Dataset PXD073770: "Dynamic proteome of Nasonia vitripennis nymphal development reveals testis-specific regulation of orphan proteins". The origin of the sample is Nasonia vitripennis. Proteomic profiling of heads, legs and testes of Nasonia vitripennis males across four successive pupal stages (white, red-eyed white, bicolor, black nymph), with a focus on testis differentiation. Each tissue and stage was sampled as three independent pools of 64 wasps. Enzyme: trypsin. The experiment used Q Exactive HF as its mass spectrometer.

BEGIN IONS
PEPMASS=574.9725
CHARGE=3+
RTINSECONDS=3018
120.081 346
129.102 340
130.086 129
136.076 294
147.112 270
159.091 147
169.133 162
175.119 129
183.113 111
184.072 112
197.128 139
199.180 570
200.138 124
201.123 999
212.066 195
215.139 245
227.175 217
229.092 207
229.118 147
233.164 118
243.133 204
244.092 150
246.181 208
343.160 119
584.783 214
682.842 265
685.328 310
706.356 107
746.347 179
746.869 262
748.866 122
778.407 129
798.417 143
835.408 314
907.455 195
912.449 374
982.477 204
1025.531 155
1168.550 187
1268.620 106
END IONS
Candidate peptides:
1. IIEVNEINIANESHK	0.99
Modifications: none | Elemental formula: C74H123N21O26 | Theoretical neutral mass: 1721.8948 Da | Precursor mass error: +0.5 ppm | Share of listed intensity explained: 32% | Protein match: PDZ domain-containing protein (100123724, A0A7M7G8R3) | Species: Nasonia vitripennis | Measured neutral mass: 1721.896 Da
Marked peaks: y1-H2O+ 129.102; y1-NH3+ 130.086; y1+ 147.112; a2+ 199.180; b2+ 227.175; int. EVN 343.160; y6+ 685.328; y13++ 748.866; y7+ 798.417; y8+ 912.449; y9+ 1025.531; y11+ 1268.620